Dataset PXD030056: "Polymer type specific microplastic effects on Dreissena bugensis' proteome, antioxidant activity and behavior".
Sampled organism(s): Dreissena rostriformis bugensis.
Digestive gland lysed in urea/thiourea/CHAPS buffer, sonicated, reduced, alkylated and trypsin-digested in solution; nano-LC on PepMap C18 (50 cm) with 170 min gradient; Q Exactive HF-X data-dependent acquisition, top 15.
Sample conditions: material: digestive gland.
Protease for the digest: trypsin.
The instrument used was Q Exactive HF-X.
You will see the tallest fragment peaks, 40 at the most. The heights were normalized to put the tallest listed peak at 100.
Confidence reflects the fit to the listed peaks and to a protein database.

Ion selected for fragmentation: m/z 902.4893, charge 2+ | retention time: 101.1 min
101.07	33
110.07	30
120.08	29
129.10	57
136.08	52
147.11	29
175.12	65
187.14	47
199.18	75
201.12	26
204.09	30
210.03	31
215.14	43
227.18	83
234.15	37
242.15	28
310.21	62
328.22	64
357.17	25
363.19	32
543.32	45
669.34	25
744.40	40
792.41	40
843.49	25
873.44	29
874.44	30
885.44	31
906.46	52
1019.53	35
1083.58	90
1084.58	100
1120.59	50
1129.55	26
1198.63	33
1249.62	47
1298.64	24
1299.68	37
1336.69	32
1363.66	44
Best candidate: ILTLNETLNSTQLESK - 99%
Modified residues: none
Monoisotopic mass: 1802.9626 Da
Precursor mass error: +0.8 ppm
Matched intensity: 43%
Bonds covered: 11 of 15
Protein: Coiled-coil domain-containing protein 170 (DPMN_093800, A0A9D4L4J3)
Order not shown by the fragments: S10-L13
Interpreted peaks:
immonium Q	101.07
y1-H2O	129.10
y1	147.11
a2	199.18
b2	227.18
y2	234.15
b3-H2O	310.21
b3	328.22
y3	363.19
y7	792.41
y8	906.46
y9	1019.53
y10	1120.59
y11	1249.62
y12	1363.66